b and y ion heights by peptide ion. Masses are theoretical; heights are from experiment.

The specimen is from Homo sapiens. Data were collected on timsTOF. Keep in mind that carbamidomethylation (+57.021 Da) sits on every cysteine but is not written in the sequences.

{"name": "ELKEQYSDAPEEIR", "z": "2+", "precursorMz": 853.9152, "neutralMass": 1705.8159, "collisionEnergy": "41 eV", "peak_mz": [288.203,371.229,500.271,546.288,628.330,643.341,714.378,829.405,878.425,916.437,993.452,1064.490,1079.500,1207.559,1336.602], "intensity": [39,37,55,46,54,62,100,53,38,32,40,22,25,48,23], "label": ["y2","b3","b4","y4","b5","y5","y6","y7","b7","y8","b8","b9","y9","y10","y11"]}

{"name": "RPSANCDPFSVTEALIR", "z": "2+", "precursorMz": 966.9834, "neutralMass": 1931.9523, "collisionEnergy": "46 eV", "peak_mz": [412.230,472.324,601.367,801.331,1132.636], "intensity": [43,100,50,48,60], "label": ["b4","y4","y5","b7","y10"]}

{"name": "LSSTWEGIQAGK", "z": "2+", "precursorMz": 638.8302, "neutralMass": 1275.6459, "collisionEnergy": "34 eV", "peak_mz": [201.123,204.134,275.171,288.155,389.203,403.230,516.314,573.336,575.282,702.378,704.325,761.346,874.430,888.457,989.505,1002.489,1073.526,1076.537,1163.569], "intensity": [4,8,8,6,13,27,13,60,1,100,10,10,8,73,22,4,6,29,28], "label": ["b2","y2","y3","b3","b4","y4","y5","y6","b5","y7","b6","b7","b8","y8","y9","b9","b10","y10","y11"]}

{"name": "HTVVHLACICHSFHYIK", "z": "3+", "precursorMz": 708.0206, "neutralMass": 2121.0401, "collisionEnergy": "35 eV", "peak_mz": [338.182,344.200,379.719,423.260,437.251,459.734,546.258,560.319,574.310,596.292,602.800,664.821,682.816,687.394,707.388,708.337,718.334,758.431,774.876,781.871,794.420,843.406,850.401,892.940,931.478,931.932,942.474,992.998,1091.509,1191.576,1364.624], "intensity": [47,57,100,69,46,67,88,33,31,82,65,50,84,96,54,96,66,87,53,42,45,62,75,65,19,60,49,48,49,7,33], "label": ["b3","b6++","b7++","y3","b4","b8++","y8++","y4","b5","b10++","y9++","b11++","y10++","b6","y5","b12++","y11++","b7","y12++","b13++","y6","y13++","b14++","y14++","y7","b15++","y15++","y16++","y8","b10","y10"]}